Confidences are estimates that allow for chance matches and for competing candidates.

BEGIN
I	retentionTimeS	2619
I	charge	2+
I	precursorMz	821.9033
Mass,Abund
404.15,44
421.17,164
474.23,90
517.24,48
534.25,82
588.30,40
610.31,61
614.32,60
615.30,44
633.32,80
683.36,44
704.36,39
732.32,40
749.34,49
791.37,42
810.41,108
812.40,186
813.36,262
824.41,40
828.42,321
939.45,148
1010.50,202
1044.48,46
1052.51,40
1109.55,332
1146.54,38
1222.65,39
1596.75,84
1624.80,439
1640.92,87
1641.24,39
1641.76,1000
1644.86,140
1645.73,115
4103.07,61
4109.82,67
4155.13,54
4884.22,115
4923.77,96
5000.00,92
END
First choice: QEYIVAEQAYTATR, very likely
Molecular formula: C72H111N19O25
Monoisotopic mass: 1641.7999 Da
Error: -4.7 ppm
Explained intensity: 26%
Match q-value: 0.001
Measured neutral mass: 1641.792 Da
Order not fixed by the main ion series: Q1-Y3, Q8-R14
Fragment assignments: b_3-NH3 404.15, b_3 421.17, b_4-NH3 517.24, b_4 534.25, b_5-H2O 615.30, b_5 633.32, b_6 704.36, y_7 810.41, y_8 939.45, y_9 1010.50, y_10 1109.55, y_11 1222.65

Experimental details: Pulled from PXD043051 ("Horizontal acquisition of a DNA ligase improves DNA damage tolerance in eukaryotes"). Sampled organism(s): Adineta vaga. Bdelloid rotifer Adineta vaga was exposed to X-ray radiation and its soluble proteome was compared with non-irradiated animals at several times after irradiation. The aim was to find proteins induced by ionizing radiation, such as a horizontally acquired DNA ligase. Sample details: material: whole animal soluble protein extract. The protease used was trypsin. The instrument was timsTOF Pro.